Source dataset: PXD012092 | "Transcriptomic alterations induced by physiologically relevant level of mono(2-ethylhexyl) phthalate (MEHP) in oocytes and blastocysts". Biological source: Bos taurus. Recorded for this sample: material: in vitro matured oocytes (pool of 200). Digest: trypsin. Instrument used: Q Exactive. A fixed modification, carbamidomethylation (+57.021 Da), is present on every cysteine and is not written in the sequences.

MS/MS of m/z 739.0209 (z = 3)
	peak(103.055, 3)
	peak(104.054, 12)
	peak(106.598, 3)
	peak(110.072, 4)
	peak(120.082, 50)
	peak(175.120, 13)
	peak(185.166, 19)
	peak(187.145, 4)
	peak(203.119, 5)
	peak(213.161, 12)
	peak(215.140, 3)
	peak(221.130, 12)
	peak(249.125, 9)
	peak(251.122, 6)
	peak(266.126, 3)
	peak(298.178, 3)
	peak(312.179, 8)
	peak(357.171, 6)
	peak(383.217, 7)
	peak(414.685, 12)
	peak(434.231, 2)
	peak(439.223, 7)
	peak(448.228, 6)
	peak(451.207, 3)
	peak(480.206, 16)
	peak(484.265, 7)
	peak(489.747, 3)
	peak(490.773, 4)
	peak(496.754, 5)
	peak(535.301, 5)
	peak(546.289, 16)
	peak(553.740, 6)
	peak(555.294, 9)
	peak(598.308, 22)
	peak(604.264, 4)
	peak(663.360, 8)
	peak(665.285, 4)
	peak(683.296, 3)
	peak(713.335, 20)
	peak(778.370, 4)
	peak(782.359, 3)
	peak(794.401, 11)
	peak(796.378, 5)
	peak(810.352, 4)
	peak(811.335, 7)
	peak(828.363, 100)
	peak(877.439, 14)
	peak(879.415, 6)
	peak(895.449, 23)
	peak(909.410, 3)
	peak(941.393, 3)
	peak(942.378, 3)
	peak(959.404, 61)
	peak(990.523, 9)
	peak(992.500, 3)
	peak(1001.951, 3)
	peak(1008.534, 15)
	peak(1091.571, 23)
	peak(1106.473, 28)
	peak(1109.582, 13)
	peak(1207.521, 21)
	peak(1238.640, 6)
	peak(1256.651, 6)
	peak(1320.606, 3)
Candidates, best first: {"VLGQHQMTITFMN[Deamidated]DNTAHR": 0.99}
Modifications: deamidation on N13
Calculated mass: 2214.0310 Da
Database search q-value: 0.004
From protein: Zona pellucida sperm-binding protein 2 (ZP2, Q9BH10)
Protein positions: 106-124
Taxon: Bos taurus
Interpreted peaks:
| m/z | ion |
|---|---|
| 104.054 | imm. M |
| 110.072 | imm. H |
| 120.082 | imm. F |
| 175.120 | y1 |
| 185.166 | a2 |
| 187.145 | internal TI-CO |
| 213.161 | b2 |
| 215.140 | internal TI |
| 221.130 | internal TF-CO |
| 249.125 | internal TF |
| 266.126 | internal QH |
| 312.179 | y2 |
| 357.171 | y6++ |
| 383.217 | y3 |
| 414.685 | y7++ |
| 439.223 | b8-H2O++ |
| 448.228 | b8++ |
| 451.207 | internal GQHQ |
| 480.206 | y8++ |
| 484.265 | y4 |
| 535.301 | b5 |
| 546.289 | b10-H2O++ |
| 553.740 | y9++ |
| 555.294 | b10++ |
| 598.308 | y5 |
| 604.264 | y10++ |
| 663.360 | b6 |
| 713.335 | y6 |
| 794.401 | b7 |
| 810.352 | y7-H2O |
| 811.335 | y7-NH3 |
| 828.363 | y7 |
| 877.439 | b8-H2O |
| 895.449 | b8 |
| 909.410 | y15++ |
| 941.393 | y8-H2O |
| 942.378 | y8-NH3 |
| 959.404 | y8 |
| 990.523 | b9-H2O |
| 1001.951 | y17++ |
| 1008.534 | b9 |
| 1091.571 | b10-H2O |
| 1106.473 | y9 |
| 1109.582 | b10 |
| 1207.521 | y10 |
| 1238.640 | b11-H2O |
| 1256.651 | b11 |
| 1320.606 | y11 |